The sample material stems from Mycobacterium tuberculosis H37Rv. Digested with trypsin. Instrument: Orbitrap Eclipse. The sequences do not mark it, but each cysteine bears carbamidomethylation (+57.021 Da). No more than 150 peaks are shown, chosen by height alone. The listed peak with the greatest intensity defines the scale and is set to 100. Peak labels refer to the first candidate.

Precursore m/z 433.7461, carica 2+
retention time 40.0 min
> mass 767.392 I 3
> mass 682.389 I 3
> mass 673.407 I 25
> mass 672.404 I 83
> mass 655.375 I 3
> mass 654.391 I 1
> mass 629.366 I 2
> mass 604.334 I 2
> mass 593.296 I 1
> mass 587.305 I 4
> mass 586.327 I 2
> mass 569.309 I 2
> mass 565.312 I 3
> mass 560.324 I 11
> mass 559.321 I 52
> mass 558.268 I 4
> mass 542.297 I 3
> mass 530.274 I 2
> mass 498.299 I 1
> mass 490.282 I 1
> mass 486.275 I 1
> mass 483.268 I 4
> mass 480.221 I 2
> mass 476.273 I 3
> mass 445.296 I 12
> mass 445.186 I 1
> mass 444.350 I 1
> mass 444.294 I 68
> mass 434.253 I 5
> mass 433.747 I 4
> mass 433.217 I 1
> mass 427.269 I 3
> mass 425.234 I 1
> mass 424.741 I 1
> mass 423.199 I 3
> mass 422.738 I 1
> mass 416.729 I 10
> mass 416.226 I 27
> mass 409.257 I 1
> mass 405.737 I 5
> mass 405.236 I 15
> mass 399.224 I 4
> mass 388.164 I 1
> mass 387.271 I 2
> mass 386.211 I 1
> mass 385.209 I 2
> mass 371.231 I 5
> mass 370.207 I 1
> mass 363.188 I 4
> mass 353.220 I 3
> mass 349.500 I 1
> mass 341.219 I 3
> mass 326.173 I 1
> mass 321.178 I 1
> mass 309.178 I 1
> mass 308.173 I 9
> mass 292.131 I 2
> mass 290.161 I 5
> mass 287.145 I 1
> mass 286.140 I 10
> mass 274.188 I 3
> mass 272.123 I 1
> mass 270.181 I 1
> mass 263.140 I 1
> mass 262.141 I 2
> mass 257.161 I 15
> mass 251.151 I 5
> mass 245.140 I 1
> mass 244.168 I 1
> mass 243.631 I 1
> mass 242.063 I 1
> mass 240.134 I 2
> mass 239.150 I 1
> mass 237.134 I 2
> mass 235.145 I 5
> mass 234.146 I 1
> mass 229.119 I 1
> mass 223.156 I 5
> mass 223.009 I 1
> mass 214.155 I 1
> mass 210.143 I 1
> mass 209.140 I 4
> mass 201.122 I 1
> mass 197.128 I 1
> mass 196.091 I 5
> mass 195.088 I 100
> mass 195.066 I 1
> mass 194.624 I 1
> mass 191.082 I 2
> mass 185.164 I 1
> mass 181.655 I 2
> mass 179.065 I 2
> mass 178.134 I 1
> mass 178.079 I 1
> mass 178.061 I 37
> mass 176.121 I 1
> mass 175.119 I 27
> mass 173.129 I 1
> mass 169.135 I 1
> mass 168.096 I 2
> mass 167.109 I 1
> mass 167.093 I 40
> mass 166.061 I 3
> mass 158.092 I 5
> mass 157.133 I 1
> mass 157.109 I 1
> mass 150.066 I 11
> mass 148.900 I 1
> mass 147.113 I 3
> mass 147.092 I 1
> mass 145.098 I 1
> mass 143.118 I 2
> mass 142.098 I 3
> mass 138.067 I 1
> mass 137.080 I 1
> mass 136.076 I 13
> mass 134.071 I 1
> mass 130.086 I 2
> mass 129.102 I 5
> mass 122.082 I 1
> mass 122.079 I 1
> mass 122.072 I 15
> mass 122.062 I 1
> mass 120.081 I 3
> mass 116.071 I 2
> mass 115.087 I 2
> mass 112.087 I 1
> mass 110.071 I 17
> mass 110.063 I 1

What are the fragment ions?
175.119 -> y1 | 274.188 -> y2 | 387.271 -> y3 | 444.294 -> y4 | 559.321 -> y5 | 672.404 -> y6 | 405.236 -> y7(2+) | 195.088 -> b2 | 308.173 -> b3 | 423.199 -> b4 | 480.221 -> b5 | 157.109 -> y1-18 | 158.092 -> y1-17 | 257.161 -> y2-17 | 427.269 -> y4-17 | 542.297 -> y5-17 | 654.391 -> y6-18 | 655.375 -> y6-17 | 290.161 -> b3-18 | 167.093 -> a2 | 424.741 -> precursor-18(2+) | 425.234 -> precursor-17(2+) | 433.747 -> precursor(2+) | 201.122 -> LD-28 internal | 223.156 -> HL-28 internal | 229.119 -> LD internal | 251.151 -> HL internal | 270.181 -> GIV internal | 286.140 -> LDG internal | 385.209 -> DGIV internal | 399.224 -> LDGI internal | 110.071 -> immonium H | 112.087 -> immonium R-17 | 168.096 -> a2 13C | 176.121 -> y1 13C | 196.091 -> b2 13C | 287.145 -> LDG internal 13C | 309.178 -> b3 13C | 386.211 -> DGIV internal 13C | 405.737 -> y7(2+) 13C | 445.296 -> y4 13C | 560.324 -> y5 13C | 673.407 -> y6 13C

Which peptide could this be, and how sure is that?
GHLDGIVR
How sure: secure
Alternatives: nothing close
Further peaks fit a co-eluting peptide: VYQLTDK, charge 2, m/z 433.74; its peaks: 147.113 -> y1 | 262.141 -> y2 | 263.140 -> b2 | 363.188 -> y3 | 476.273 -> y4 | 604.334 -> y5 | 767.392 -> y6